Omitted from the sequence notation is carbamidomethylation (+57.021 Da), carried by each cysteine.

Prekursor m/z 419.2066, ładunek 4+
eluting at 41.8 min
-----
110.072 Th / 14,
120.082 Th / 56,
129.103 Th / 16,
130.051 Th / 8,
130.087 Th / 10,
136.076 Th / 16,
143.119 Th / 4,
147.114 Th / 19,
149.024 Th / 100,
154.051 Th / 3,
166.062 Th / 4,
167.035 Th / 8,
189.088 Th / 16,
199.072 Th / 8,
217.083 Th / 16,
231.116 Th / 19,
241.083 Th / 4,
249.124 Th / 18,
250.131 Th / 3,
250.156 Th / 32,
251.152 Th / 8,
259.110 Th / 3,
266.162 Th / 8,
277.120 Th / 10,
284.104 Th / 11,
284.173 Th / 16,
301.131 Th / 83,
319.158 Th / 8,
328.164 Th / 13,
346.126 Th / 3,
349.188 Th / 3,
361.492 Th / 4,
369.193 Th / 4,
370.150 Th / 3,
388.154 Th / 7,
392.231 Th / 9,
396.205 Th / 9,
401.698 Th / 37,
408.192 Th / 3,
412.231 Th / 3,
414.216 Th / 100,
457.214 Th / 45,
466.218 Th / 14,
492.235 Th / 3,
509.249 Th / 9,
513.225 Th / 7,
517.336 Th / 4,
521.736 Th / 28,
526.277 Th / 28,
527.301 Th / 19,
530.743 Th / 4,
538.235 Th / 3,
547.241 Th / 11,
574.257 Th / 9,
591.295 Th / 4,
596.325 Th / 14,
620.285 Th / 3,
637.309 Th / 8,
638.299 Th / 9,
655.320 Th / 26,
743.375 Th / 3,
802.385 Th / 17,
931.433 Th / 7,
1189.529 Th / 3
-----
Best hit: YHLLSEEFENQHK (near certain, 99%)
PTMs: none; Chemical formula: C75H108N20O24; Share of listed intensity explained: 73%; Bonds covered: 11 of 12; Organism: Homo sapiens
Assigned peaks: 110.072 = Imm-H | 120.082 = Imm-F | 129.103 = y1-H2O | 130.087 = y1-NH3 | 136.076 = Imm-Y | 147.114 = y1 | 189.088 = int SE-CO | 199.072 = int SE-H2O | 217.083 = int SE | 249.124 = int EF-CO | 251.152 = int HL | 259.110 = int EF-H2O | 266.162 = y2-H2O | 277.120 = int EF | 284.173 = y2 | 301.131 = b2 | 319.158 = y5-H2O²⁺ | 328.164 = y5²⁺ | 346.126 = int SEE | 396.205 = b3-H2O | 401.698 = y6²⁺ | 412.231 = y3 | 414.216 = b3 | 457.214 = y7-H2O²⁺ | 466.218 = y7²⁺ | 509.249 = y4-NH3 | 521.736 = y8-H2O²⁺ | 526.277 = y4 | 527.301 = b4 | 530.743 = y8²⁺ | 574.257 = y9²⁺ | 596.325 = b5-H2O | 637.309 = y5-H2O | 638.299 = y5-NH3 | 655.320 = y5 | 743.375 = b6 | 802.385 = y6 | 931.433 = y7

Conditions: The analysed material came from Homo sapiens. Ion dissociation was performed by HCD.